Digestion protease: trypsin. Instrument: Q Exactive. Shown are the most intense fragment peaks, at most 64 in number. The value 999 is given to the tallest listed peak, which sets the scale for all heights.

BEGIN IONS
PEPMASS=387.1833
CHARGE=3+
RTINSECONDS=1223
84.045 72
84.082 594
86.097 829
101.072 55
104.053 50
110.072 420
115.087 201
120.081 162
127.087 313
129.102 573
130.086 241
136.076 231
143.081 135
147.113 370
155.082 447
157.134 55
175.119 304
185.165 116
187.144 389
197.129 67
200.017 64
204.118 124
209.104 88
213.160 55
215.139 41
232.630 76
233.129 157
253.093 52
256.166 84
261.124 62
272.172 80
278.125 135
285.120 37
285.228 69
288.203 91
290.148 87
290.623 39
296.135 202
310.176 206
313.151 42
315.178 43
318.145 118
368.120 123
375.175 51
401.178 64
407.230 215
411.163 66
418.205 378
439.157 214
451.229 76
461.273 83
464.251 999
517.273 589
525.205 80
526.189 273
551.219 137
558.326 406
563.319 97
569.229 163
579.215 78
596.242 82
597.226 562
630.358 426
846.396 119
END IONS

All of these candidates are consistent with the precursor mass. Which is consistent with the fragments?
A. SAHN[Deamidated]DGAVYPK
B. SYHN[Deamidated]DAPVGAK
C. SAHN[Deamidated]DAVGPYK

C; SAHN[Deamidated]DAVGPYK. Ion matches (b and y): 6 for A, 1 for B and 11 for C.

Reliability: 0.98
Fragment ions: 84.082 = K-NH3 immonium; 110.072 = H immonium; 129.102 = y1-H2O; 130.086 = y1-NH3; 136.076 = Y immonium; 147.113 = y1; 204.118 = y3 2+; 232.630 = y4 2+; 278.125 = b3-H2O; 296.135 = b3; 310.176 = y2; 318.145 = int GPY; 368.120 = int HN[Deamidated]D; 407.230 = y3; 411.163 = b4; 439.157 = int AHN[Deamidated]D; 464.251 = y4; 526.189 = b5; 563.319 = y5; 569.229 = a6; 579.215 = b6-H2O; 597.226 = b6; 846.396 = y8-H2O